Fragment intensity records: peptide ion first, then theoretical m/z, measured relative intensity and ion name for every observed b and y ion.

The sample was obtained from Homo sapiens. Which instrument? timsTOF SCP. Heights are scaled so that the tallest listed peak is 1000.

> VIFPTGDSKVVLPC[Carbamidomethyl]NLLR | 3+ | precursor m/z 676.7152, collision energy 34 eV
* ion 213.160: 569 <b2>
* ion 288.203: 131 <y2>
* ion 360.228: 657 <b3>
* ion 386.710: 621 <y6^2>
* ion 401.287: 226 <y3>
* ion 443.252: 591 <y7^2>
* ion 457.281: 321 <b4>
* ion 473.256: 584 <b9^2>
* ion 515.330: 409 <y4>
* ion 522.790: 365 <b10^2>
* ion 542.321: 270 <y9^2>
* ion 558.329: 409 <b5>
* ion 649.884: 431 <y11^2>
* ion 675.361: 686 <y5>
* ion 677.392: 212 <b13^2>
* ion 735.909: 489 <y13^2>
* ion 772.413: 1000 <y6>
* ion 786.432: 540 <y14^2>
* ion 814.429: 649 <b15^2>
* ion 834.959: 599 <y15^2>
* ion 870.971: 518 <b16^2>
* ion 885.497: 409 <y7>
* ion 908.493: 547 <y16^2>
* ion 927.513: 328 <b17^2>
* ion 945.504: 380 <b9>
* ion 965.035: 307 <y17^2>
* ion 984.566: 343 <y8>
* ion 1044.572: 314 <b10>
* ion 1083.634: 299 <y9>

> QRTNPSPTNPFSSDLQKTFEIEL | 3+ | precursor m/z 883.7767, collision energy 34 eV
* ion 285.167: 1000 <b2>
* ion 498.746: 559 <b9^2>
* ion 500.258: 559 <b4>
* ion 547.273: 716 <b10^2>
* ion 620.807: 912 <b11^2>
* ion 664.323: 441 <b12^2>
* ion 684.342: 422 <b6>
* ion 765.353: 559 <b14^2>
* ion 821.895: 559 <b15^2>
* ion 827.422: 412 <y14^2>
* ion 879.482: 314 <y7>
* ion 884.444: 559 <y15^2>
* ion 885.924: 657 <b16^2>
* ion 1409.716: 196 <y12>

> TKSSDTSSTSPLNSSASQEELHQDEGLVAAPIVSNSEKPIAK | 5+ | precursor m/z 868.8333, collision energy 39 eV
* ion 230.150: 596 <b2>
* ion 428.287: 248 <y4>
* ion 487.269: 761 <y9^2>
* ion 519.241: 468 <b5>
* ion 536.803: 486 <y10^2>
* ion 620.289: 339 <b6>
* ion 641.872: 615 <y12^2>
* ion 677.390: 367 <y13^2>
* ion 685.424: 395 <y6>
* ion 707.321: 504 <b7>
* ion 712.909: 550 <y14^2>
* ion 772.456: 523 <y7>
* ion 776.360: 422 <b16^2>
* ion 794.353: 404 <b8>
* ion 818.985: 1000 <y16^2>
* ion 847.496: 339 <y17^2>
* ion 895.400: 605 <b9>
* ion 973.531: 422 <y9>
* ion 982.432: 202 <b10>
* ion 1282.737: 229 <y12>

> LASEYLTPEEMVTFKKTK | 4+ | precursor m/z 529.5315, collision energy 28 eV
* ion 248.160: 557 <y2>
* ion 272.160: 722 <b3>
* ion 401.203: 633 <b4>
* ion 504.350: 1000 <y4>
* ion 564.266: 949 <b5>
* ion 620.834: 481 <y10^2>
* ion 651.419: 722 <y5>
* ion 669.360: 759 <y11^2>
* ion 677.350: 924 <b6>
* ion 719.884: 785 <y12^2>
* ion 752.466: 506 <y6>
* ion 851.535: 557 <y7>
* ion 870.432: 342 <b15^2>

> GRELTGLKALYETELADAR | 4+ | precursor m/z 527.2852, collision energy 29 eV
* ion 246.156: 904 <y2>
* ion 432.220: 989 <y4>
* ion 456.257: 691 <b4>
* ion 463.775: 883 <b9^2>
* ion 520.317: 575 <b10^2>
* ion 545.304: 873 <y5>
* ion 601.848: 1000 <b11^2>
* ion 614.326: 351 <b6>
* ion 674.347: 915 <y6>
* ion 781.415: 319 <b14^2>

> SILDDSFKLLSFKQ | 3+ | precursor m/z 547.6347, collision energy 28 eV
* ion 201.123: 1000 <b2>
* ion 275.171: 143 <y2>
* ion 314.207: 753 <b3>
* ion 422.240: 299 <y3>
* ion 509.272: 130 <y4>
* ion 544.261: 610 <b5>
* ion 622.356: 688 <y5>
* ion 664.348: 506 <y11^2>
* ion 720.890: 649 <y12^2>
* ion 735.440: 532 <y6>

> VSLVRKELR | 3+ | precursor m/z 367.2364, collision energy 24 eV
* ion 288.203: 317 <y2>
* ion 400.759: 136 <y6^2>
* ion 417.246: 175 <y3>
* ion 457.301: 156 <y7^2>
* ion 500.817: 1000 <y8^2>
* ion 545.341: 111 <y4>

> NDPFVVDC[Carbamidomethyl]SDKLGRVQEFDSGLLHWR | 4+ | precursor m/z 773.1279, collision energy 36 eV
* ion 230.077: 272 <b2>
* ion 249.632: 965 <y3^2>
* ion 327.130: 395 <b3>
* ion 361.198: 307 <y2>
* ion 434.743: 737 <y7^2>
* ion 492.257: 272 <y8^2>
* ion 498.257: 588 <y3>
* ion 565.791: 395 <y9^2>
* ion 573.267: 526 <b5>
* ion 611.341: 290 <y4>
* ion 672.335: 386 <b6>
* ion 724.425: 614 <y5>
* ion 781.447: 605 <y6>
* ion 787.362: 1000 <b7>
* ion 802.380: 386 <b14^2>
* ion 821.926: 360 <y13^2>
* ion 850.437: 798 <y14^2>
* ion 868.479: 570 <y7>
* ion 983.506: 88 <y8>
* ion 1130.574: 246 <y9>

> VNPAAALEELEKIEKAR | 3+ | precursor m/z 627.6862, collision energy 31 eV
* ion 214.119: 242 <b2>
* ion 311.171: 348 <b3>
* ion 372.740: 176 <y6^2>
* ion 374.251: 156 <y3>
* ion 382.208: 328 <b4>
* ion 453.246: 156 <b5>
* ion 493.803: 164 <y8^2>
* ion 503.294: 188 <y4>
* ion 558.325: 234 <y9^2>
* ion 616.378: 145 <y5>
* ion 622.846: 348 <y10^2>
* ion 633.340: 152 <b12^2>
* ion 679.388: 328 <y11^2>
* ion 714.906: 301 <y12^2>
* ion 744.473: 145 <y6>
* ion 750.425: 191 <y13^2>
* ion 785.944: 223 <y14^2>
* ion 834.470: 1000 <y15^2>
* ion 873.515: 82 <y7>
* ion 891.491: 109 <y16^2>
* ion 986.599: 246 <y8>
* ion 1115.642: 74 <y9>
* ion 1244.684: 90 <y10>
* ion 1357.769: 156 <y11>

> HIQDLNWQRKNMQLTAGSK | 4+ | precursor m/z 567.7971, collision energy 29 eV
* ion 251.150: 744 <b2>
* ion 291.166: 372 <y3>
* ion 304.164: 853 <b5^2>
* ion 362.203: 455 <y4>
* ion 379.209: 372 <b3>
* ion 463.251: 705 <y5>
* ion 494.236: 1000 <b4>
* ion 518.254: 455 <b8^2>
* ion 576.335: 429 <y6>
* ion 596.305: 564 <b9^2>
* ion 607.320: 526 <b5>
* ion 617.340: 481 <y11^2>
* ion 660.352: 192 <b10^2>
* ion 681.370: 468 <y12^2>
* ion 704.394: 327 <y7>
* ion 717.373: 346 <b11^2>
* ion 721.363: 372 <b6>
* ion 774.409: 404 <y13^2>
* ion 831.431: 321 <y14^2>
* ion 835.434: 301 <y8>
* ion 907.442: 205 <b7>
* ion 949.477: 128 <y9>